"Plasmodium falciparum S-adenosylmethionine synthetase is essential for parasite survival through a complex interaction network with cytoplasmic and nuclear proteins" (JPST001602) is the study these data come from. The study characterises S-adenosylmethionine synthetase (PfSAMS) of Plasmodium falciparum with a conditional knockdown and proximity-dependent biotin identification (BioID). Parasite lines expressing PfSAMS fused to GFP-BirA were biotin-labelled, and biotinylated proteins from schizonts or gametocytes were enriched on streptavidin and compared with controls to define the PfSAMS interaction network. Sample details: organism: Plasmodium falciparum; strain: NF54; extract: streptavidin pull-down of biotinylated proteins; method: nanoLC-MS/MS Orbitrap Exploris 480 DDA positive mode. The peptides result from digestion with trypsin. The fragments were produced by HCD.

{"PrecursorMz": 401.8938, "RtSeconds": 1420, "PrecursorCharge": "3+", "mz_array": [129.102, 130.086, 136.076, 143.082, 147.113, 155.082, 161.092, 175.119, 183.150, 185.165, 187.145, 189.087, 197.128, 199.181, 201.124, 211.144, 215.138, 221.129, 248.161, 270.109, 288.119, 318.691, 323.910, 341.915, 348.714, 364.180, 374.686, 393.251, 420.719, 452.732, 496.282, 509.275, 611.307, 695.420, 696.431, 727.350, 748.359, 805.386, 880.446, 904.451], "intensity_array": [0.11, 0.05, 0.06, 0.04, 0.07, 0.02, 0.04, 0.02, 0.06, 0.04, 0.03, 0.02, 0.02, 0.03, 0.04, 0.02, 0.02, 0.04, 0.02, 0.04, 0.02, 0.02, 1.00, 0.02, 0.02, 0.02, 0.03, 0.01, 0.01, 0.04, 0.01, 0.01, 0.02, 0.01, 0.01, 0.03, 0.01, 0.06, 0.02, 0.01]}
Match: PIIEDDKFVK, favoured
Measured neutral mass: 1202.660 Da
Labelled peaks: 129.102 (y1-H2O); 130.086 (y1-NH3); 147.113 (y1); 183.150 (a2); 197.128 (y3++); 211.144 (b2); 318.691 (y5++); 393.251 (y3); 880.446 (y7)